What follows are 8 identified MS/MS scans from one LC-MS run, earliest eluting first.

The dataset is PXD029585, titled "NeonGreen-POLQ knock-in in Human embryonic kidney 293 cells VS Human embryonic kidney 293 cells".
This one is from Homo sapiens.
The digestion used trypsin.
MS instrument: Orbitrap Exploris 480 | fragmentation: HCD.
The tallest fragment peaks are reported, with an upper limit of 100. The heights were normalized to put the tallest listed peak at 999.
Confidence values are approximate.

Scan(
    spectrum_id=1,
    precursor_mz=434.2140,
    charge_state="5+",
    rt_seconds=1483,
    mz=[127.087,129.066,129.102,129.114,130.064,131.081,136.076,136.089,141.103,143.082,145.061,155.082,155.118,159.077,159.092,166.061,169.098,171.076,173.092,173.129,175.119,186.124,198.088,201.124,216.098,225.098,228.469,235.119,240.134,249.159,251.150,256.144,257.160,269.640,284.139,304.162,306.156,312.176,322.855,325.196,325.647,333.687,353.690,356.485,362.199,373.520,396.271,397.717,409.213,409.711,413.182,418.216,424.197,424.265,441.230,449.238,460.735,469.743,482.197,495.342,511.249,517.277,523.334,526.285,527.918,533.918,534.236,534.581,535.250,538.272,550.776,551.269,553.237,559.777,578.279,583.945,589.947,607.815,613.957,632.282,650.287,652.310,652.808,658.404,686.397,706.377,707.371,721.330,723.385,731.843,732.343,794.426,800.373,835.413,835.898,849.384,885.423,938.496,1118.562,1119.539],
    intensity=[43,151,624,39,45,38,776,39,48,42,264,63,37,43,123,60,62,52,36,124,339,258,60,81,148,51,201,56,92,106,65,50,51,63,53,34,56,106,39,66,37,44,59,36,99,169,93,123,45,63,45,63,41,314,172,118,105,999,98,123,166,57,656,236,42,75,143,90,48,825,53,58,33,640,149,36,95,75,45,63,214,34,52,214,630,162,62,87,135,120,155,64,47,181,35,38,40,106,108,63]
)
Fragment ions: 129.11 (immonium R); 159.09 (immonium W); 173.13 (a2); 175.12 (y1); 198.09 (internal SGA-H2O); 201.12 (b2); 216.10 (internal SGA); 240.13 (b3-H2O); 306.16 (internal PAH); 312.18 (y2); 353.69 (y5(2+)); 373.52 (y8(3+)); 409.21 (y6-H2O(2+)); 413.18 (internal PWE); 418.22 (y6(2+)); 449.24 (y3); 511.25 (y7(2+)); 533.92 (y13(3+)); 550.78 (y8-H2O(2+)); 551.27 (y8-NH3(2+)); 559.78 (y8(2+)); 578.28 (y4); 589.95 (y15(3+)); 652.81 (y10(2+)); 706.38 (y5); 731.84 (y12(2+)); 732.34 (y12(2+) 13C); 800.37 (y13(2+)); 835.41 (y6); 835.90 (y14(2+)); 1118.56 (y8)
Top candidate: LSGAAPAHSAADPWEKEHHR
P(correct): 0.99
Probably co-isolated: RPAVVYIGSAGKPHER (4+, m/z 434.99): 304.16 (y2); 325.20 (b3); 424.27 (b4); 523.33 (b5); 538.27 (y4); 686.40 (b6); 723.39 (y6); 794.43 (y7)

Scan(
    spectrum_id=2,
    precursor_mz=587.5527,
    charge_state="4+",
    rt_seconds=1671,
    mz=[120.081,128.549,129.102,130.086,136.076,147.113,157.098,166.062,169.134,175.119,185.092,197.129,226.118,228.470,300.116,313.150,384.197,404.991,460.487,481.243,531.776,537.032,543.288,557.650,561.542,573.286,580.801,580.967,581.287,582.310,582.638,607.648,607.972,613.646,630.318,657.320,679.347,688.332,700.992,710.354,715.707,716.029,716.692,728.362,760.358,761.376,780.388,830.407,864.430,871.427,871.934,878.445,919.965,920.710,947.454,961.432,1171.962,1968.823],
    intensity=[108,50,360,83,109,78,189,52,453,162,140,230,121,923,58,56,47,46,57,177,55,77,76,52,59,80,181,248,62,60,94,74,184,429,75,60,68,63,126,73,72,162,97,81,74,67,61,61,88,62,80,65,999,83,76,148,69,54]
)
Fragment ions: 157.10 (a2); 175.12 (y1); 185.09 (b2); 313.15 (b3); 384.20 (y7(2+)); 481.24 (y9(2+)); 543.29 (y5); 573.29 (b16(3+)); 581.29 (y16(3+)); 613.65 (y17(3+)); 630.32 (y6); 864.43 (y8); 871.43 (y16(2+)); 871.93 (y16(2+) 13C); 919.97 (y17(2+))
Top candidate: SPQPVPSPRPQSQPPHSSPSPR
P(correct): 0.90

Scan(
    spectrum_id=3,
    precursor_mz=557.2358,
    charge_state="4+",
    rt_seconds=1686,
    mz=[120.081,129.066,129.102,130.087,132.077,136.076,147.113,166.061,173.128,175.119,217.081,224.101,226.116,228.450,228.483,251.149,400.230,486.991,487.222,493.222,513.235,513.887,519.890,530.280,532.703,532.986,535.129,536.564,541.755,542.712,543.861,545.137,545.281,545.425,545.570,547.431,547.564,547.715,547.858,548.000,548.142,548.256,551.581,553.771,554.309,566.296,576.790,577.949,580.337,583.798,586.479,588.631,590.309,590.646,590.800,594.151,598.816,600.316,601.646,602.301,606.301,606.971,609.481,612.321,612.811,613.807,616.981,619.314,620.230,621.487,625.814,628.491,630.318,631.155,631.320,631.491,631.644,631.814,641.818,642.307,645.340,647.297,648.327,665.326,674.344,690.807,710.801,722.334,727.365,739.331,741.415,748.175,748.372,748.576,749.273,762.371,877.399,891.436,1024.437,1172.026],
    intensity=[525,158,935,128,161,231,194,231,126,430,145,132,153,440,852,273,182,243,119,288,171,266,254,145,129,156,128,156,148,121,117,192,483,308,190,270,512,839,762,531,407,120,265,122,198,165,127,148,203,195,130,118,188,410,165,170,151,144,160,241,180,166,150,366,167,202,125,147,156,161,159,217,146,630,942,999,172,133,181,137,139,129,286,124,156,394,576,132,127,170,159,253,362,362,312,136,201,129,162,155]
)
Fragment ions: 120.08 (immonium F); 175.12 (y1); 226.12 (b2-NH3); 493.22 (y14(3+)); 620.23 (b5); 630.32 (y5-H2O); 648.33 (y5); 690.81 (y13(2+)); 739.33 (y14(2+)); 749.27 (b6); 877.40 (y8)
Top candidate: KNDM[Oxidation]DEPPSGDFGGDEEKSR
P(correct): 0.90

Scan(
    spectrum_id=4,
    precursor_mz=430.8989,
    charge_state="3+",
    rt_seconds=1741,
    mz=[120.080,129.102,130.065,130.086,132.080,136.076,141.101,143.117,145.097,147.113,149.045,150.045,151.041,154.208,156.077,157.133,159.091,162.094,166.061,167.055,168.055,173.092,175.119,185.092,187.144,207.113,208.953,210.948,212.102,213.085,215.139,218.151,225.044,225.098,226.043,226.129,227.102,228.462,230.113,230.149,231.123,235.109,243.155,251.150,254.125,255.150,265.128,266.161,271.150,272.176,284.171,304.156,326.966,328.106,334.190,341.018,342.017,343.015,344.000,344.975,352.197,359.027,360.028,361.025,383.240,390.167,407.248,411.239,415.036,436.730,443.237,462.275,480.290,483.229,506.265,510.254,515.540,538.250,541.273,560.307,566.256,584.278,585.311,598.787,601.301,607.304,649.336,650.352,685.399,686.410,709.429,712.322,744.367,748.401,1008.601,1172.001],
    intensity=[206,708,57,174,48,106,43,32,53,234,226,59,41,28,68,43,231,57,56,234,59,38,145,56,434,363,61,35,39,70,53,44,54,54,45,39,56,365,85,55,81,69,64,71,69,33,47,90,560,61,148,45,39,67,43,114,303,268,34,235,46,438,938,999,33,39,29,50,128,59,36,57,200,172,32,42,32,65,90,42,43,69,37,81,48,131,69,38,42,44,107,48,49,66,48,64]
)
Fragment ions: 120.08 (immonium F); 129.10 (y1-H2O); 130.09 (y1-NH3); 136.08 (immonium Y); 147.11 (y1); 207.11 (a2); 218.15 (y2); 235.11 (b2); 304.16 (y5(2+)); 436.73 (y7(2+)); 510.25 (y4); 607.30 (y5); 744.37 (y6)
Top candidate: SFALKHPEYAK
P(correct): 0.90

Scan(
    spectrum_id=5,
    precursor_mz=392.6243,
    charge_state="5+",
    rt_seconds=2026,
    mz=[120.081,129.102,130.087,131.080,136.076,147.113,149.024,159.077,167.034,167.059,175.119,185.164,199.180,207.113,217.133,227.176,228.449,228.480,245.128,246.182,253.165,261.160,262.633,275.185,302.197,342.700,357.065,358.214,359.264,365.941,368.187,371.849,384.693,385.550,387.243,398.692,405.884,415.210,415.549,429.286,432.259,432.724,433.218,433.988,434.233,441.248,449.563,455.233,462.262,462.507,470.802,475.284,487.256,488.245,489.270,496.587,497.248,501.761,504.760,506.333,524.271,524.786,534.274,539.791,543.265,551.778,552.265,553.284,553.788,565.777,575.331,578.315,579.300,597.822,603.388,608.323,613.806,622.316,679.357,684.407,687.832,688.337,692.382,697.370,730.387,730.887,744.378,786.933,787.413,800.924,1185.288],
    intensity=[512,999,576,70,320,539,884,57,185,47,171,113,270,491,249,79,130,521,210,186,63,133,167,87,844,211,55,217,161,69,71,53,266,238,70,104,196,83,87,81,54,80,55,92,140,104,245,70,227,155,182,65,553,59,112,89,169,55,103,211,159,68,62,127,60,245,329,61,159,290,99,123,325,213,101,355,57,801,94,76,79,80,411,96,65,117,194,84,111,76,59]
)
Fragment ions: 120.08 (immonium F); 129.10 (y1-H2O); 130.09 (y1-NH3); 147.11 (y1); 199.18 (a2); 227.18 (b2); 246.18 (y2); 302.20 (y5(2+)); 358.21 (internal PFL); 359.26 (y3); 385.55 (y9(3+)); 506.33 (y4); 578.32 (y14(3+)); 603.39 (y5); 800.92 (b13(2+))
Top candidate: IIIRGHDEREHPFLVK
P(correct): 0.90

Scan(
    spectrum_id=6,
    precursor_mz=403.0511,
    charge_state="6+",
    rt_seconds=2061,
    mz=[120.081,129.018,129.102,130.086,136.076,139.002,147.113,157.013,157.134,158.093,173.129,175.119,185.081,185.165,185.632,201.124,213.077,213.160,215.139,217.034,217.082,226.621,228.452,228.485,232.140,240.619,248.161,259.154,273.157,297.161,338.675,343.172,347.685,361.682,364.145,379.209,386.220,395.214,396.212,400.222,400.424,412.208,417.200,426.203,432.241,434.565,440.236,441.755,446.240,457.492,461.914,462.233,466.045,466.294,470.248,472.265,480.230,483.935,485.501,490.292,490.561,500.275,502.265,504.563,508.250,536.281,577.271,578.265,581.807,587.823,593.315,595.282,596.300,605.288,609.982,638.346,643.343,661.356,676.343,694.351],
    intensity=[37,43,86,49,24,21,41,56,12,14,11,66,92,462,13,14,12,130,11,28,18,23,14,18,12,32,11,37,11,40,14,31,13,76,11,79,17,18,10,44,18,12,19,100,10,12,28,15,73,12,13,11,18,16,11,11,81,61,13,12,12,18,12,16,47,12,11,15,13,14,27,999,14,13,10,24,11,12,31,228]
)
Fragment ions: 129.10 (y1-H2O); 130.09 (y1-NH3); 147.11 (y1); 240.62 (b4(2+)); 248.16 (y2); 297.16 (b5(2+)); 343.17 (b3); 361.68 (b6(2+)); 417.20 (b7-H2O(2+)); 426.20 (b7(2+)); 432.24 (y4); 446.24 (y11(3+)); 480.23 (b4); 483.94 (y12(3+)); 593.32 (b5)
Top candidate: RADHLEELLEQHRRPTPSTK
P(correct): 0.99

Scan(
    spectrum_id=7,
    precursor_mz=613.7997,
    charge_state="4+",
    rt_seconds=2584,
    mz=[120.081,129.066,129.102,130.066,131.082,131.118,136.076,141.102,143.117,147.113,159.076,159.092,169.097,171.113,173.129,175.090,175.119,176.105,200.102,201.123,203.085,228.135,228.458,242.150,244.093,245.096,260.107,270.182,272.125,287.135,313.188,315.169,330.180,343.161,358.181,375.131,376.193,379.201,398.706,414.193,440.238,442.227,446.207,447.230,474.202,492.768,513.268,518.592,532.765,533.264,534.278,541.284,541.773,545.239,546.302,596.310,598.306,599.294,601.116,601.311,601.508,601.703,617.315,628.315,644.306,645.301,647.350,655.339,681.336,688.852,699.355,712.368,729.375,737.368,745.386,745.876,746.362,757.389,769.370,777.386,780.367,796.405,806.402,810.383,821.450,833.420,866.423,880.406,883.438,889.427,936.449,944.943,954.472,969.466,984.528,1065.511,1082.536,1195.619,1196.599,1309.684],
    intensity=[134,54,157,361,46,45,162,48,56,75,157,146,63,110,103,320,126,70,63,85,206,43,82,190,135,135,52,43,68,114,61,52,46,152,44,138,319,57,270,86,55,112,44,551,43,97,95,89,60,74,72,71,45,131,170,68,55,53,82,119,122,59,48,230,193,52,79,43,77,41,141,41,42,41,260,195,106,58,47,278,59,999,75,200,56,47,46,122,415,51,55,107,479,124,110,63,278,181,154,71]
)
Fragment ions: 120.08 (immonium F); 159.09 (immonium W); 173.13 (a2); 175.12 (y1); 201.12 (b2); 315.17 (y7-H2O(2+)); 330.18 (b3-H2O); 358.18 (y4-H2O); 376.19 (y4); 447.23 (y5); 546.30 (y6); 617.32 (b10(2+)); 647.35 (y7); 681.34 (b11(2+)); 712.37 (b6); 780.37 (y20(3+)); 810.38 (b13(2+)); 833.42 (y8); 944.94 (b15-H2O(2+))
Top candidate: ISFVQHQQQHQEEWTVAGSGR
P(correct): 0.99
Probably co-isolated: TGQPM[Oxidation]INLYTDRETGK (3+, m/z 613.97): 147.11 (y1); 159.08 (b2); 287.14 (b3); 644.31 (b6); 806.40 (y7); 969.47 (y8)

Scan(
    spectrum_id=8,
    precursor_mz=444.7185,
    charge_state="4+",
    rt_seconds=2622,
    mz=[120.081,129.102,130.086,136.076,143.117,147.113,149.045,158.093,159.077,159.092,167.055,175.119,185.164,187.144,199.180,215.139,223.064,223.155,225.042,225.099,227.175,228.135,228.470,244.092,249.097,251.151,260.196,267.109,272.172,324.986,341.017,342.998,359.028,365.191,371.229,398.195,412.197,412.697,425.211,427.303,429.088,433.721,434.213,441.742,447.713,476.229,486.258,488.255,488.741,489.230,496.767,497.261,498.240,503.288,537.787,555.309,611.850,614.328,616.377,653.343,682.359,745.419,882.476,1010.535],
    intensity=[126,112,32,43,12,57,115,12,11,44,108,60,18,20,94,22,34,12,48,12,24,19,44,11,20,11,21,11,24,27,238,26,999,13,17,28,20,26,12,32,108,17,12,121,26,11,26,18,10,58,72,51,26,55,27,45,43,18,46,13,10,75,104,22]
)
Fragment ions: 120.08 (immonium F); 129.10 (y1-H2O); 130.09 (y1-NH3); 147.11 (y1); 159.09 (immonium W); 260.20 (y2); 371.23 (y3-H2O); 412.20 (b7(2+)); 447.71 (b8(2+)); 486.26 (y4-NH3); 489.23 (b9-H2O(2+)); 498.24 (b9(2+)); 503.29 (y4)
Top candidate: AGWKENHATFMNELK
P(correct): 0.90